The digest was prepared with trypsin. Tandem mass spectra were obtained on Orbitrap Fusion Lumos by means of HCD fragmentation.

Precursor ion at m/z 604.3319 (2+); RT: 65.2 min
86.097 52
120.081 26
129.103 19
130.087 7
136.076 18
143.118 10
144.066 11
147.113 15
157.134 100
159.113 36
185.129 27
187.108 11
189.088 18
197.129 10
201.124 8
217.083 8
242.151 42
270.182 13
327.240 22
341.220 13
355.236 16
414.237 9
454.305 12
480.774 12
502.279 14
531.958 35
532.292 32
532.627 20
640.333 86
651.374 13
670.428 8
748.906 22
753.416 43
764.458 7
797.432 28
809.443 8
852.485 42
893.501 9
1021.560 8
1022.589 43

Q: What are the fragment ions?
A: 86.097 immonium L/I; 129.103 y1-18; 130.087 y1-17; 136.076 immonium Y; 147.113 y1; 159.113 a2; 187.108 b2; 502.279 y8-18^2; 651.374 y5; 764.458 y6; 893.501 y7; 1021.560 y8

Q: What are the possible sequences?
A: SVQEIYDLLK, 0.99

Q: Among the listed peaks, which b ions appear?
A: b2.

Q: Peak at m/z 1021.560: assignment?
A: Identity of m/z 1021.560: y8 - the last 8 residues (QEIYDLLK), charge 1+.

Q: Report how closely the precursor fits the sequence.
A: Referenced to the computed m/z of 604.3321, the error is -0.3 ppm.

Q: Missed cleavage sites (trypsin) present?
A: No, none.